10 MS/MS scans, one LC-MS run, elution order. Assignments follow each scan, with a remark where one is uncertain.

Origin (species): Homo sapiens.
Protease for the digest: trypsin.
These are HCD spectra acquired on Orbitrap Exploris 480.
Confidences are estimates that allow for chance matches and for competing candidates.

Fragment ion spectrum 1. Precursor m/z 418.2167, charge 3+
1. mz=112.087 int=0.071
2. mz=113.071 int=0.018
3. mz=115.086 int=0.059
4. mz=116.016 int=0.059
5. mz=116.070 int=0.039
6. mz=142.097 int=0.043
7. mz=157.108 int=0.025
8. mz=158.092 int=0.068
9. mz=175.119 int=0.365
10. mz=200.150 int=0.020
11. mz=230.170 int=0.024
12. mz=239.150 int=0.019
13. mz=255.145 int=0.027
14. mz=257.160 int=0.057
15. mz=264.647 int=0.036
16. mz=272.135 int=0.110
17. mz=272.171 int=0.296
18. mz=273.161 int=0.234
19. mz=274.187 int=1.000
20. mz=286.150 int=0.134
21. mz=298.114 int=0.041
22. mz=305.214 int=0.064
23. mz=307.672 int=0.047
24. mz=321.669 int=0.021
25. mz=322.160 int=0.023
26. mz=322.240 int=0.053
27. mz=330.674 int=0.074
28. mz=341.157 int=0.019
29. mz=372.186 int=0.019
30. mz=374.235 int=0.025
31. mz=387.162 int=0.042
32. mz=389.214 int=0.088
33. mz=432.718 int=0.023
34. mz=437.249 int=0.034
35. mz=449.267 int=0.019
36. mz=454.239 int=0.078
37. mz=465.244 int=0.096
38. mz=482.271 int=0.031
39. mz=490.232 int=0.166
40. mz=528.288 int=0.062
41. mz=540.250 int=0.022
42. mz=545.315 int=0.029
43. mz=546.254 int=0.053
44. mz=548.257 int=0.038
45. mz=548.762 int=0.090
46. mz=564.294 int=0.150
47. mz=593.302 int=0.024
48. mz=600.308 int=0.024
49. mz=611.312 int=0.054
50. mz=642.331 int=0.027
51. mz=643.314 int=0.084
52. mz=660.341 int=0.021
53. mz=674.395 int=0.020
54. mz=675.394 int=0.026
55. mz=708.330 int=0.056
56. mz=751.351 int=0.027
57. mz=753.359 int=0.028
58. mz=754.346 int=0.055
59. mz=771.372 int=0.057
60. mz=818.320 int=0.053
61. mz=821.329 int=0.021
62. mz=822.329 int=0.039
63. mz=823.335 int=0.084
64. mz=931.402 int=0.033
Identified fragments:
ion	m/z
y1	175.12
y2	274.19
y3	389.21
y4	545.32
y4++	273.16
y5	660.34
y5++	330.67
b1	465.24
b2	593.30
b3	708.33
b4++	432.72
b5++	490.23
y1-H2O	157.11
y1-NH3	158.09
y2-NH3	257.16
y3-NH3	372.19
y4-NH3	528.29
y4-NH3++	264.65
y5-H2O	642.33
y5-NH3	643.31
y5-H2O++	321.67
y5-NH3++	322.16
y6-NH3	771.37
a1	437.25
int. N[+0.9840]R	272.14
int. N[+0.9840]RD	387.16
immonium R-NH3	112.09
intact tag	305.21
Putative peptide: [+304.2071]-C[+57.0215]QN[+0.9840]RDVR (99%)
Calculated monoisotopic mass: 1251.6315 Da; Protein match: Lysozyme C (LYZ, P61626); Protein positions: 134-140; Measured neutral mass: 1251.628 Da

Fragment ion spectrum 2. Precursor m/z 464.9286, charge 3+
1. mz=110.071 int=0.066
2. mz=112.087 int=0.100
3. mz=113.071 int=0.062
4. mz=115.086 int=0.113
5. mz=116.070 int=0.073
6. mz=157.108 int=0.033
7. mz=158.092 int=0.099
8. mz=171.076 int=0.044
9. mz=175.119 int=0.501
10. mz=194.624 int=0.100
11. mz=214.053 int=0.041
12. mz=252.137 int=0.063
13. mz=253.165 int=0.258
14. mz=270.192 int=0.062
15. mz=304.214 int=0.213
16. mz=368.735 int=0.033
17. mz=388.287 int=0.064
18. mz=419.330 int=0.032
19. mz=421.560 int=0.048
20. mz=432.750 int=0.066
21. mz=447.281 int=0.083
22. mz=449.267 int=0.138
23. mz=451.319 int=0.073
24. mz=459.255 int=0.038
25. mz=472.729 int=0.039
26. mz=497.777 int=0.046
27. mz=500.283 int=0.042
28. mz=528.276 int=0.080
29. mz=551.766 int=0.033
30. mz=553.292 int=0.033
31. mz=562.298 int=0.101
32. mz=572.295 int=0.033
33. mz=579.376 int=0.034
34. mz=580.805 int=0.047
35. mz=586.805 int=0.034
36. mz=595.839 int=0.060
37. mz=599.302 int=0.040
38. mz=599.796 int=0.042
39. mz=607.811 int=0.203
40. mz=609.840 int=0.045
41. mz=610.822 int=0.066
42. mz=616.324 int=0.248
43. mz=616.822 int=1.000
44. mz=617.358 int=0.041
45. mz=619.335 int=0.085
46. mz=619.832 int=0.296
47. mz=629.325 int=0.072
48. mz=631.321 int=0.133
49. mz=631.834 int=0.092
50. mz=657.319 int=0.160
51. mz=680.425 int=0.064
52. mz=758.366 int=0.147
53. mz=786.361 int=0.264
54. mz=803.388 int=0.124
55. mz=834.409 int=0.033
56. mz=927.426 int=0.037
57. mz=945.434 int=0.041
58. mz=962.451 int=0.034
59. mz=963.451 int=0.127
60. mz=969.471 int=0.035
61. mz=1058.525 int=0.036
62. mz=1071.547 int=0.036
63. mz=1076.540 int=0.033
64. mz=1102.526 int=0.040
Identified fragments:
ion	m/z
y1	175.12
y2++	304.21
y3++	368.74
y5++	497.78
y6++	562.30
b2	270.19
b4	528.28
b5	657.32
b6	786.36
b7++	609.84
y1-H2O	157.11
y1-NH3	158.09
y6-H2O++	553.29
y7-NH3++	631.83
b2-NH3	253.17
a4	500.28
a5	629.33
a6	758.37
precursor-NH3+++	459.26
immonium R-NH3	112.09
Putative peptide: LREEEEK[+304.2071]R (99%)
Calculated monoisotopic mass: 1391.7693 Da; Protein match: Caldesmon (CALD1, Q05682); Protein positions: 595-602; Measured neutral mass: 1391.764 Da

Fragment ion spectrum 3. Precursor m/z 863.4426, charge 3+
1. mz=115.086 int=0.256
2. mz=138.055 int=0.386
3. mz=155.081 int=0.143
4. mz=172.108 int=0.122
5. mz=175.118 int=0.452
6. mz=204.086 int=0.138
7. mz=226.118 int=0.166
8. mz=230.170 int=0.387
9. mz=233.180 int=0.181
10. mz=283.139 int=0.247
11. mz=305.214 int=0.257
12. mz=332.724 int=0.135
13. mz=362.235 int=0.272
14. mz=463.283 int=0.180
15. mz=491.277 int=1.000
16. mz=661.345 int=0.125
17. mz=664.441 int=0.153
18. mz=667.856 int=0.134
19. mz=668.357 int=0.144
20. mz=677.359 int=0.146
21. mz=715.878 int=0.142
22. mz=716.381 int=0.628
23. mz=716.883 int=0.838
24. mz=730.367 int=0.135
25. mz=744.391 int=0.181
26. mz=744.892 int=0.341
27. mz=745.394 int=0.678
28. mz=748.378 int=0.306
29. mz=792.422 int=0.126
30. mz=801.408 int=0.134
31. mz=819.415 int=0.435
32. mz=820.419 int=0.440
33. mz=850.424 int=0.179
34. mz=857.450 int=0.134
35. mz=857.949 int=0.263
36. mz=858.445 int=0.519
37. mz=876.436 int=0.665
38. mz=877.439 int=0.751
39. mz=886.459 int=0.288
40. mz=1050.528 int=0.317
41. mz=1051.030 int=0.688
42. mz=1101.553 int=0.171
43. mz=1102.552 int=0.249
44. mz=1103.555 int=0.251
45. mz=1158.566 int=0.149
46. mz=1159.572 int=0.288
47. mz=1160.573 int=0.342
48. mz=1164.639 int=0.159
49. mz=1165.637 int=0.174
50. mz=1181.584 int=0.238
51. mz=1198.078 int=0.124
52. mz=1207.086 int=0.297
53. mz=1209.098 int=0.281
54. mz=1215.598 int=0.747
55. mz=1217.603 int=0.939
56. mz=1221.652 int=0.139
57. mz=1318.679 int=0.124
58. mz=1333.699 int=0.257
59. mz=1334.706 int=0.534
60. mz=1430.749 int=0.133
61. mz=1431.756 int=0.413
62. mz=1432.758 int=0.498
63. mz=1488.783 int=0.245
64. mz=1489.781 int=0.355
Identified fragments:
ion	m/z
y1	175.12
y3	664.44
y3++	332.72
y10	1333.70
y11	1430.75
y11++	715.88
y12++	744.39
b1	362.24
b2	491.28
b4	661.35
b5	748.38
b6	819.42
b7	876.44
b9	1101.55
b10	1158.57
b5-H2O	730.37
b6-H2O	801.41
a2	463.28
int. AGP	226.12
int. GPQ	283.14
intact tag	305.21
b6 M+1	820.42
Putative peptide: [+304.2071]-GEP[+15.9949]GSAGPQGPP[+15.9949]GPSGEEGK[+304.2071]R (70%)
Measured neutral mass: 2587.306 Da

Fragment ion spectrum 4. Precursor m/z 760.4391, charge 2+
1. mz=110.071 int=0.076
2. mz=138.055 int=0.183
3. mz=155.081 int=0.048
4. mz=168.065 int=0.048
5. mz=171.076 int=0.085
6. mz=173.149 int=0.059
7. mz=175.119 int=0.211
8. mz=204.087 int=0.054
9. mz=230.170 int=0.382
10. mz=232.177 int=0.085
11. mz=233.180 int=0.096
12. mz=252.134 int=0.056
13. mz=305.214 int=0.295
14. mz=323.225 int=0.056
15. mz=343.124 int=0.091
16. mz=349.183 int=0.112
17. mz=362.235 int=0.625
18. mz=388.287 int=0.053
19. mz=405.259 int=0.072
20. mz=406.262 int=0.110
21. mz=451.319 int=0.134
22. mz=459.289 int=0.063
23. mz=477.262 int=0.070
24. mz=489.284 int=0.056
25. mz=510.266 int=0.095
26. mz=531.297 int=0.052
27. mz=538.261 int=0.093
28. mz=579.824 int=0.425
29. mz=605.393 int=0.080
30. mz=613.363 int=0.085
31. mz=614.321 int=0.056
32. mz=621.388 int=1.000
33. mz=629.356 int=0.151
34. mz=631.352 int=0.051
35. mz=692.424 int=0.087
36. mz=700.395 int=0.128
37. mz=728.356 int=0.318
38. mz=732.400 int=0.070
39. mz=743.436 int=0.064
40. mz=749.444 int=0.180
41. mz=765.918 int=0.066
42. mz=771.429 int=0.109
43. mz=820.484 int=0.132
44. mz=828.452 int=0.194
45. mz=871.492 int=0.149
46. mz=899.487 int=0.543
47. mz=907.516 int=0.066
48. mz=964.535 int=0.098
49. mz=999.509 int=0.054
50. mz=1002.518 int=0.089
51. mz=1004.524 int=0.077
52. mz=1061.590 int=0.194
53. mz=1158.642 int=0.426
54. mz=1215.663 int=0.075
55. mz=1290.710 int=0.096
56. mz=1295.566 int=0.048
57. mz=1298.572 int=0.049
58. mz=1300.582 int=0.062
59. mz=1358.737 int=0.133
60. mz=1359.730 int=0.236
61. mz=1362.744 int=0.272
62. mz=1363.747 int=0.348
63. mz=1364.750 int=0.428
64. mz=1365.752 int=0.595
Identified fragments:
ion	m/z
y1	451.32
y3	621.39
y4	692.42
y5	749.44
y6	820.48
y7	907.52
y8	964.54
y9	1061.59
y9++	531.30
y10	1158.64
y10++	579.82
b1	362.24
b2	459.29
b4	613.36
b5	700.40
b6	771.43
b7	828.45
b8	899.49
a6	743.44
a8	871.49
int. PG	155.08
int. P[+15.9949]G	171.08
int. PPG	252.13
intact tag	305.21
Putative peptide: [+304.2071]-GPPGSAGAP[+15.9949]GK[+304.2071] (75%)
Measured neutral mass: 1518.864 Da

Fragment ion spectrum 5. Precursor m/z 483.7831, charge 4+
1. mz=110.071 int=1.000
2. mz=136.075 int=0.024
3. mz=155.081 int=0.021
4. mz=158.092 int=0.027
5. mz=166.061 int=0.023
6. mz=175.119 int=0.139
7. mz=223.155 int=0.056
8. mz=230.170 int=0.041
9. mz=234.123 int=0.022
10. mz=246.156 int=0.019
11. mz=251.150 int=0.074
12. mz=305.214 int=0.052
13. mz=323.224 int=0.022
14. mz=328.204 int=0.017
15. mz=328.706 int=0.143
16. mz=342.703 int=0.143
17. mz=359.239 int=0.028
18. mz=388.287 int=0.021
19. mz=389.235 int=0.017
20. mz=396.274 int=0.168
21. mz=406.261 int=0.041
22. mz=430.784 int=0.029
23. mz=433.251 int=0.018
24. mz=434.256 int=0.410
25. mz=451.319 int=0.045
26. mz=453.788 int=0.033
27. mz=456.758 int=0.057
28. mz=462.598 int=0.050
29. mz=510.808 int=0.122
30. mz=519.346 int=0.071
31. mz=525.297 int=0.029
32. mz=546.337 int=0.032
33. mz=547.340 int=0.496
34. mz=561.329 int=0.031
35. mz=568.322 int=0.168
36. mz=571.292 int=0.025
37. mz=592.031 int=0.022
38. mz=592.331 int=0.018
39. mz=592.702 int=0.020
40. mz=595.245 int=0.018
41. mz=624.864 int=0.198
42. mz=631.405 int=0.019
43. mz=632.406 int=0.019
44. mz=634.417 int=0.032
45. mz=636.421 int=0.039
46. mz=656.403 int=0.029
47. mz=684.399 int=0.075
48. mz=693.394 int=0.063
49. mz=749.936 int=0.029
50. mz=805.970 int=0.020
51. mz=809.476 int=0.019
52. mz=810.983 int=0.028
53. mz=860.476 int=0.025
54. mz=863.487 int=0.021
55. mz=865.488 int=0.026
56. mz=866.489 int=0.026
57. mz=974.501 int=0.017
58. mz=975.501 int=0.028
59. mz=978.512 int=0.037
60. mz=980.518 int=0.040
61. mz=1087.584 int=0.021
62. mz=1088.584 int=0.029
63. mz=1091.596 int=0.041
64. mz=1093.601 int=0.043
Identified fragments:
ion	m/z
y1	175.12
y2	246.16
y3	359.24
y4++	396.27
y5++	453.79
y6++	510.81
y7++	568.32
y8++	624.86
y9++	693.39
y9+++	462.60
y10++	749.94
b1	434.26
b2	547.34
b3	684.40
b3++	342.70
b5++	456.76
b7++	571.29
b8+++	525.30
y1-NH3	158.09
a1	406.26
a2	519.35
a3	656.40
int. LH-CO	223.16
int. LH	251.15
immonium H	110.07
intact tag	305.21
Putative peptide: [+304.2071]-ELHLDNN[+0.9840]K[+304.2071]LAR (95%)
Calculated monoisotopic mass: 1931.1086 Da; Protein match: Biglycan (BGN, P21810); Protein positions: 281-291; Measured neutral mass: 1931.103 Da

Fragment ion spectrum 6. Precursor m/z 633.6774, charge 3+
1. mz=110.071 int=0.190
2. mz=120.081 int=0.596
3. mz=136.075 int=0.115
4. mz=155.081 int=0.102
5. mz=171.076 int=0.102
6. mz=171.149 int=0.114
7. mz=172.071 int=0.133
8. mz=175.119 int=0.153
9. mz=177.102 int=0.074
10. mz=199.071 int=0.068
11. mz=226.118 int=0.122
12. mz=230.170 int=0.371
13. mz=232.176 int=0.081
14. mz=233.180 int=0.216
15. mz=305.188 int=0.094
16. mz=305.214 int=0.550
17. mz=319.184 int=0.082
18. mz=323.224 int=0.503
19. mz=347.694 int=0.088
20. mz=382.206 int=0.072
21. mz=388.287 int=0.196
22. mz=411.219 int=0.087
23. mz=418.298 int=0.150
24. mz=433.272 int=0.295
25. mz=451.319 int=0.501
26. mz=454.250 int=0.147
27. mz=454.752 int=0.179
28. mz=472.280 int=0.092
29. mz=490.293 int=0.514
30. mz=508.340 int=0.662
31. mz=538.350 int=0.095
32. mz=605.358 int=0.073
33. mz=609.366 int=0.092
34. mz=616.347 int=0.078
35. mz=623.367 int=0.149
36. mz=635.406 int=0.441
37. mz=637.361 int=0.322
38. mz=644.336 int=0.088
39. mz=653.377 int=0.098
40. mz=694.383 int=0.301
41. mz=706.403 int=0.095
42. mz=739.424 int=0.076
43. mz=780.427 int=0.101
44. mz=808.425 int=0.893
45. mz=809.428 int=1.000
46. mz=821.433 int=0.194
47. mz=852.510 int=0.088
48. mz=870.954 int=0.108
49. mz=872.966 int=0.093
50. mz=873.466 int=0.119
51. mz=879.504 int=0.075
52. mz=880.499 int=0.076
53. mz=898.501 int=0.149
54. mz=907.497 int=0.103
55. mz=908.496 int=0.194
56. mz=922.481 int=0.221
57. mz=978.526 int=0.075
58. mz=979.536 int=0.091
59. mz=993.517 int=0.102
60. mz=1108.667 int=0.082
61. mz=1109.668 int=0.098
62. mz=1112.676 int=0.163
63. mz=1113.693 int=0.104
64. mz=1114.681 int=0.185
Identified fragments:
ion	m/z
y1	451.32
y2	508.34
y3	623.37
b1	433.27
b2	490.29
b3	637.36
b4	694.38
b5	808.43
b6	907.50
b7	978.53
y3-H2O	605.36
y4-H2O	706.40
y5-NH3	821.43
y5-NH3++	411.22
b2-H2O	472.28
a3	609.37
a5	780.43
a6	879.50
immonium F	120.08
intact tag	305.21
a6 M+1	880.50
b7 M+1	979.54
Putative peptide: [+304.2071]-QGFGNVAT[-18.0106]NTDGK[+304.2071] (50%) / [+304.2071]-QGFGNVATNT[-18.0106]DGK[+304.2071] (35%)
Localization is not certain.
Protein match: Fibrinogen beta chain (FGB, P02675); Protein positions: 301-313; Measured neutral mass: 1898.010 Da

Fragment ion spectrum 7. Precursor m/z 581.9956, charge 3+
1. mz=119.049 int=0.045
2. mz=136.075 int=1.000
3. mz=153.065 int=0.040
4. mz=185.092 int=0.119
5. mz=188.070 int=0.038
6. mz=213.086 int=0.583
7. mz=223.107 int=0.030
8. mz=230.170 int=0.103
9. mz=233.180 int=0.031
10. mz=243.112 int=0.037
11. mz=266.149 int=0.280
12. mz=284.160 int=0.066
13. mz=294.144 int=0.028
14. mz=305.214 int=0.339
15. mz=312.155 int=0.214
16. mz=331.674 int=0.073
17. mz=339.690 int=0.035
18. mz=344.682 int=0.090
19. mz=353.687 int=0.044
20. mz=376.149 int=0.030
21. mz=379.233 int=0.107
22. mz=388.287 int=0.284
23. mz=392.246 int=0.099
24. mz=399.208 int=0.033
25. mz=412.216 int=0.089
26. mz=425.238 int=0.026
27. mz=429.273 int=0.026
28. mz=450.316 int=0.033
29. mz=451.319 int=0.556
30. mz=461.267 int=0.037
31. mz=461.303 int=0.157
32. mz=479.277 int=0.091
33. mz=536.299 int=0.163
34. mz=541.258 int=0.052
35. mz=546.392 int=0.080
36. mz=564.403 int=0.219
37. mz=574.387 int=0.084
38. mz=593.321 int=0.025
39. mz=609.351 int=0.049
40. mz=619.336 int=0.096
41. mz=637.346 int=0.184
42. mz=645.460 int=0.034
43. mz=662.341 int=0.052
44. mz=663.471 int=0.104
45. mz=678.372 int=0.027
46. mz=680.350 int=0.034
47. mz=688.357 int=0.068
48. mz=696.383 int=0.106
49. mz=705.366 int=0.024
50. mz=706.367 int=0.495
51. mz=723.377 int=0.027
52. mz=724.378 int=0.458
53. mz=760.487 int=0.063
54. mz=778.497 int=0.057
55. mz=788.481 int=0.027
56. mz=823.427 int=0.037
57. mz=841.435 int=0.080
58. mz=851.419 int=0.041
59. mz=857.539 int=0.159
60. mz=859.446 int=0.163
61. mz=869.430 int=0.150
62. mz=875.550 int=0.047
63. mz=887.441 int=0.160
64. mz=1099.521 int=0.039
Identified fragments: no assignments
Putative peptide: no reliable match
Measured neutral mass: 1742.965 Da

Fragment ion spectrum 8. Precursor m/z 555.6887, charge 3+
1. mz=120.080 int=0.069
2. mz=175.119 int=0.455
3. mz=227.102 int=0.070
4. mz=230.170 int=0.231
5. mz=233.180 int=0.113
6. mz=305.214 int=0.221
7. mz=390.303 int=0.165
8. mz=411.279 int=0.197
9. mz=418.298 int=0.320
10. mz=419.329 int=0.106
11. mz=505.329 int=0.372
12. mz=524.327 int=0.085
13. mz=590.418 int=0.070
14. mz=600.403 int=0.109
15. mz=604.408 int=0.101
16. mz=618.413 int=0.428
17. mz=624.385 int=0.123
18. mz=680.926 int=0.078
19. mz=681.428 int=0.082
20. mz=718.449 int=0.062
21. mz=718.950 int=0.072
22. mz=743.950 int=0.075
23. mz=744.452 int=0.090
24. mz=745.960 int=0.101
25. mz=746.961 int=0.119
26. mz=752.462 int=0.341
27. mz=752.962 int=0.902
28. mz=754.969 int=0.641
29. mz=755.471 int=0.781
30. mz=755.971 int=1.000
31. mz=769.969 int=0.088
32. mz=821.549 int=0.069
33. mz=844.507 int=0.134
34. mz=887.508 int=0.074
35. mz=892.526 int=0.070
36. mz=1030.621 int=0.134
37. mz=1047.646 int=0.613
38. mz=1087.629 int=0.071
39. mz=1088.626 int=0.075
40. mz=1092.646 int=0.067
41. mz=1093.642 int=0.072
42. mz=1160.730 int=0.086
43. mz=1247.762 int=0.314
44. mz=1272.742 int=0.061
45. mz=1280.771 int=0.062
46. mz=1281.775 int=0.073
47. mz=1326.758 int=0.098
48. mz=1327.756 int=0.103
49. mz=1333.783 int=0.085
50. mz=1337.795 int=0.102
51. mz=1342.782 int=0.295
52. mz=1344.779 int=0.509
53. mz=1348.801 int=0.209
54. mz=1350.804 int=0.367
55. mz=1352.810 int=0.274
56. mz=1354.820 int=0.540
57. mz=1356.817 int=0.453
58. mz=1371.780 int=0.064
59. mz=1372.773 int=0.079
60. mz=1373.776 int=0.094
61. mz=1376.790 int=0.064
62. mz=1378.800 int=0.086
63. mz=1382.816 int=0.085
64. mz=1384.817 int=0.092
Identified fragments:
ion	m/z
y4	821.55
y4++	411.28
y6	1047.65
y6++	524.33
y7	1160.73
y8	1247.76
y8++	624.39
b1	418.30
b2	505.33
b3	618.41
b5	844.51
y2-NH3	604.41
y6-NH3	1030.62
b3-H2O	600.40
a1	390.30
a3	590.42
intact tag	305.21
Putative peptide: [+304.2071]-ISLPESLK[+304.2071]R[+14.0157] (35%)
Measured neutral mass: 1664.044 Da

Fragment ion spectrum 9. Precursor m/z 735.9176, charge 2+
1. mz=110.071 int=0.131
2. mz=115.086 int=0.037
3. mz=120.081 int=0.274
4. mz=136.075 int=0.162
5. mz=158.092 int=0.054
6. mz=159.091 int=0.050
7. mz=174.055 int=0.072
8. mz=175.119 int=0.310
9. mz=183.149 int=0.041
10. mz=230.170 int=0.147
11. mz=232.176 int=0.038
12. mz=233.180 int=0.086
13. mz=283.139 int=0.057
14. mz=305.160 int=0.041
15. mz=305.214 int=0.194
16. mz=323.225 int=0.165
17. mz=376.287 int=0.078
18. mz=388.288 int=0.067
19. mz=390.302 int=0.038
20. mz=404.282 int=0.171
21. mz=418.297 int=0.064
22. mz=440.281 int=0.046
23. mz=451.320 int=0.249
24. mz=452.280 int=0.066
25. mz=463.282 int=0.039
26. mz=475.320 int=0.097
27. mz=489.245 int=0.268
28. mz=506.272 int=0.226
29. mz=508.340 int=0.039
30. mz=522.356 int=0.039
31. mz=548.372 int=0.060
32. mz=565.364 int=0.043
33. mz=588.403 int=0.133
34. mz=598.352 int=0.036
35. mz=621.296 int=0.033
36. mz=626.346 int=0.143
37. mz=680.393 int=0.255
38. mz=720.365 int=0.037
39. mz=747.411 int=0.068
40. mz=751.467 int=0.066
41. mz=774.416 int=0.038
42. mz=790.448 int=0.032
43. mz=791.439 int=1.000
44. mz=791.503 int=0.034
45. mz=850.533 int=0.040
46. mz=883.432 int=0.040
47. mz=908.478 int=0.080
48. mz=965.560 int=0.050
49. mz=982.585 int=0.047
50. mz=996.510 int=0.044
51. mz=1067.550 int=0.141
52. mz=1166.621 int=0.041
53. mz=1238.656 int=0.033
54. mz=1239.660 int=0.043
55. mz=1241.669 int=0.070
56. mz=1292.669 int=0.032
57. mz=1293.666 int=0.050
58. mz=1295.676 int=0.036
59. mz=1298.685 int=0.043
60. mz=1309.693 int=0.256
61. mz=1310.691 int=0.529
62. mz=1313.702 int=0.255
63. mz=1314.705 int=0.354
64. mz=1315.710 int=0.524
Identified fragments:
ion	m/z
y1	175.12
y3	506.27
y4	621.30
y5	720.37
y6	883.43
y7	996.51
y8	1067.55
b1	404.28
b2	475.32
b3	588.40
b4	751.47
b5	850.53
b6	965.56
y1-NH3	158.09
y3-NH3	489.25
a1	376.29
immonium Y	136.08
immonium W	159.09
intact tag	305.21
Putative peptide: [+304.2071]-VALYVDW[+31.9898]IR (85%)
Calculated monoisotopic mass: 1469.8203 Da; Protein match: Myeloblastin (PRTN3, P24158); Protein positions: 236-244; Measured neutral mass: 1469.821 Da

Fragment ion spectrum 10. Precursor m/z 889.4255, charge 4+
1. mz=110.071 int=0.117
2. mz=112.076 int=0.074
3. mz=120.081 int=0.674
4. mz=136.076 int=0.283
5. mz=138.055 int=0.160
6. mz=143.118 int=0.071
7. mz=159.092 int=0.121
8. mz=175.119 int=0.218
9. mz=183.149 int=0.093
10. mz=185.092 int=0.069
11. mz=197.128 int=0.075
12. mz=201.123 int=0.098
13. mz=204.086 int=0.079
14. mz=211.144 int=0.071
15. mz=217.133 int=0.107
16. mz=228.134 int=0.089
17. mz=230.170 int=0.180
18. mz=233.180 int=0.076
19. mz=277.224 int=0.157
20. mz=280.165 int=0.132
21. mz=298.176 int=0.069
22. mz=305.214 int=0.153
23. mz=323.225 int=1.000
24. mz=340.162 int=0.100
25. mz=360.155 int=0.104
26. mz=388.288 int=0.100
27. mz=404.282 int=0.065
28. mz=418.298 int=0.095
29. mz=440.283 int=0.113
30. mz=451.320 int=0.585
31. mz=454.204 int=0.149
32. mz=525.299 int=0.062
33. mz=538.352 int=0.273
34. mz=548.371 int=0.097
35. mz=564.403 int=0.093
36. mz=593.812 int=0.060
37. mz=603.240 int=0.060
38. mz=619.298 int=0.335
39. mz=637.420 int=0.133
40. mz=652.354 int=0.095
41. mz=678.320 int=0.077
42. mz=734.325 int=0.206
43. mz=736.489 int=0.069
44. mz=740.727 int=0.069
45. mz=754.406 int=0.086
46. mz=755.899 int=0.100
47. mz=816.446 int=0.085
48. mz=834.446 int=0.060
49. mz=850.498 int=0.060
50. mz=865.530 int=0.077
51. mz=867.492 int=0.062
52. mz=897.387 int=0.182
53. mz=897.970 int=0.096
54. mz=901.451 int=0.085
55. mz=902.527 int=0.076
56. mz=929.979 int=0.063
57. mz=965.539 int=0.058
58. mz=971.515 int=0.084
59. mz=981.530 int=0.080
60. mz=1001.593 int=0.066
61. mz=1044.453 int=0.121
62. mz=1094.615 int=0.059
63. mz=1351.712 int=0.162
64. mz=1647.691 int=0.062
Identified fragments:
ion	m/z
y1	175.12
y5	619.30
y6	734.33
y7	897.39
y8	1044.45
b5	754.41
b6	867.49
b7	981.53
b8	1094.62
int. PLS-H2O	280.17
int. PLS	298.18
int. PFD	360.16
int. PFDNE	603.24
immonium F	120.08
immonium Y	136.08
intact tag	305.21
Putative peptide: [+304.2071]-TAGYGINILGMDPLSTPFDNEFYN[+0.9840]GLC[+57.0215]NR (90%)
Calculated monoisotopic mass: 3553.6818 Da; Protein match: Complement component C9 (C9, P02748); Protein positions: 155-183; Measured neutral mass: 3553.673 Da